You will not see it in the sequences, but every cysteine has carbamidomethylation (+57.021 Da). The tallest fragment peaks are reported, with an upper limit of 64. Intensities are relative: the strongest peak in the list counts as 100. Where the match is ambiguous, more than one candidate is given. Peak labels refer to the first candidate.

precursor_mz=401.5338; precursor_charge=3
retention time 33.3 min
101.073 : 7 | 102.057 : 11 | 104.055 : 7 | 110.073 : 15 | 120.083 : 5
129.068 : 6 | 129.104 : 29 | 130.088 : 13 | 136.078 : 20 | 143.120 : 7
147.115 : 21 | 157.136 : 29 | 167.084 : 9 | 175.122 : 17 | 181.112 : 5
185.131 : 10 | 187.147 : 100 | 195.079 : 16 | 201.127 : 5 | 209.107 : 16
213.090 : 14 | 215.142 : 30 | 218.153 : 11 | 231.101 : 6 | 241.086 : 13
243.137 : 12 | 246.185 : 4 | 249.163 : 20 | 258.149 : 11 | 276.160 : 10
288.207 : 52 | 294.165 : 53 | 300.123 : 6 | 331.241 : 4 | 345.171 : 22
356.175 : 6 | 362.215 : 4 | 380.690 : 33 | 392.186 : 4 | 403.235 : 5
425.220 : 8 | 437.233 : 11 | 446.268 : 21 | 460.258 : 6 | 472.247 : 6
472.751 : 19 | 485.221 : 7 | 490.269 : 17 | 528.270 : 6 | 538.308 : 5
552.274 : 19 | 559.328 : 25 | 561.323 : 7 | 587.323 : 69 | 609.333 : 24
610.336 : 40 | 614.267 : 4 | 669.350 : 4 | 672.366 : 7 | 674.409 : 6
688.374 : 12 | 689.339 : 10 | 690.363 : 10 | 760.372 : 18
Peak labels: y1 147.115, y2 276.160, y4 552.274, y5 689.339, y5++ 345.171, y6 760.372, y6++ 380.690, y7++ 437.233, y8++ 472.751, y1-H2O 129.104, y1-NH3 130.088, y2-H2O 258.149, y9-H2O++ 528.270, b2-H2O 241.086, a1 102.057, a2 231.101, internal AHF 356.175, internal AHFE 485.221, imm H 110.073, imm F 120.083
Best match: EEAIAHFEEK
Confidence: 0.99
Other contenders: none close
Elemental formula: C53H79N13O19
Monoisotopic mass: 1201.5615 Da
Precursor mass error: +15.0 ppm
Share of listed intensity explained: 28%
Protein: Polyribonucleotide nucleotidyltransferase (pnp, A0A7Z8CYB3)
Location: 274-283
Species: Carnobacterium divergens

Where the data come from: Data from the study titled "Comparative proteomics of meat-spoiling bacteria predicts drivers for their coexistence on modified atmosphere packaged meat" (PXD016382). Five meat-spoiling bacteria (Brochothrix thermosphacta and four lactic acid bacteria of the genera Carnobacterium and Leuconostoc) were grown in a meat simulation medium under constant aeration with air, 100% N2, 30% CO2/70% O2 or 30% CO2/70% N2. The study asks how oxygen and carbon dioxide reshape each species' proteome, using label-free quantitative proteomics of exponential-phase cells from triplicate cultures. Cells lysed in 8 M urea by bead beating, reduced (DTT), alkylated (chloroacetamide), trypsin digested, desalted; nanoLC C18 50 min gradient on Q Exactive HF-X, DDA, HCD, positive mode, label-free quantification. Enzymatic digestion was performed using trypsin. The peptide ions were fragmented by HCD; the mass spectrometer was Q Exactive HF-X.